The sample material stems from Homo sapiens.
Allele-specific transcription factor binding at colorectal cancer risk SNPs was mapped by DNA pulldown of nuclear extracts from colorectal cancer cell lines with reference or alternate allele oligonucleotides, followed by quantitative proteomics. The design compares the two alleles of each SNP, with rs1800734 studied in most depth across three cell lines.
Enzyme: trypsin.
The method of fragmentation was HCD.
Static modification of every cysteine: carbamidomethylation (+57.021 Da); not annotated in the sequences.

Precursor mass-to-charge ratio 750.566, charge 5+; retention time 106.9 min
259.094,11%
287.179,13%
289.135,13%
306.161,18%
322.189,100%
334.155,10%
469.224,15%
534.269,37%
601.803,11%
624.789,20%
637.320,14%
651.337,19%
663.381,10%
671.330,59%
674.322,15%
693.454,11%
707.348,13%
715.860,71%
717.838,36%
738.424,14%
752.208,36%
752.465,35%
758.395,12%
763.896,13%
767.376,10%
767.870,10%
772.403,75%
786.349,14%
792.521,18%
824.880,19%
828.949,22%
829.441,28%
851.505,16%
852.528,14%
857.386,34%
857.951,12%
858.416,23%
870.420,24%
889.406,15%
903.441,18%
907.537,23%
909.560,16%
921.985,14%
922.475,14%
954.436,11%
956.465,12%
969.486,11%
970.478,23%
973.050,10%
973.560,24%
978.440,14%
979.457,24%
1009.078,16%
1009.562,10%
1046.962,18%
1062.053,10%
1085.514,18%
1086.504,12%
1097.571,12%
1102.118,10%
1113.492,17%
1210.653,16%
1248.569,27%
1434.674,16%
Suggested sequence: WFKLRPSGDDVELIGEEEDVSVYDIADHPDFR (0.99)
Intensity explained: 55%; Cleavages seen: 20 of 31
Peak assignments: int(EE) at 259.094 | a2 at 306.161 | y2 at 322.189 | b2 at 334.155 | y4 at 534.269 | b10^2 at 601.803 | y10^2 at 624.789 | b11^2 at 651.337 | y5 at 671.330 | y11^2 at 674.322 | b12-NH3^2 at 707.348 | b12^2 at 715.860 | y12^2 at 717.838 | b13-NH3^2 at 763.896 | y13^2 at 767.376 | b13^2 at 772.403 | y6 at 786.349 | y14^2 at 824.880 | b14^2 at 828.949 | y7 at 857.386 | y15^2 at 889.406 | b16^2 at 921.985 | y8 at 970.478 | y18^2 at 1046.962 | y9 at 1085.514 | y10 at 1248.569 | y12 at 1434.674